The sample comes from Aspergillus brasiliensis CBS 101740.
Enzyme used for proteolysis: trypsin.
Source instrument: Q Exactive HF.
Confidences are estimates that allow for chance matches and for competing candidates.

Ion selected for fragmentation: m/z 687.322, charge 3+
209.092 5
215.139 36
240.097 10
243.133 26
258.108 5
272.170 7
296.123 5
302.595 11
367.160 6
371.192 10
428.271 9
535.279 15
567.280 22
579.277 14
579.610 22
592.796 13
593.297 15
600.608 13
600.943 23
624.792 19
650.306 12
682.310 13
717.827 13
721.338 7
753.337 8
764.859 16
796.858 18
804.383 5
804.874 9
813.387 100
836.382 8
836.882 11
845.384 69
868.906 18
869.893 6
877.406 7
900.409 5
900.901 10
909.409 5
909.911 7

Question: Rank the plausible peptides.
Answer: LEQPSAADDSVGM(ox)WERPR (very high)

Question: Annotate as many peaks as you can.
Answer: 215.14 is a2, 240.10 is int(EQ-H2O), 243.13 is b2, 258.11 is int(EQ), 272.17 is y2, 371.19 is b3, 428.27 is y3, 535.28 is y9-CH4SO^2, 567.28 is y9^2, 592.80 is y10-CH4SO^2, 593.30 is y10-CH4SO^2 13C, 624.79 is y10^2, 650.31 is y11-CH4SO^2, 682.31 is y11^2, 717.83 is y12^2, 753.34 is y13^2, 764.86 is y14-CH4SO^2, 796.86 is y14^2, 813.39 is y15-CH4SO^2, 836.38 is y15-H2O^2, 836.88 is y15-NH3^2, 845.38 is y15^2, 900.41 is y16-H2O^2, 900.90 is y16-NH3^2, 909.41 is y16^2, 909.91 is y16^2 13C

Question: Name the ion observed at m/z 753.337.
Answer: The peak at m/z 753.337 is the ion y13^2, which here means the last 13 residues (AADDSVGMWERPR), charge 2+.

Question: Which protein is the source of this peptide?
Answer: Nephrocystin 3-like N-terminal domain-containing protein (ASPBRDRAFT_162737, A0A1L9U5M6), residues 1945 to 1962.

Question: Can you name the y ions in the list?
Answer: y2, y3, y9, y10, y11, y12, y13, y14, y15 and y16.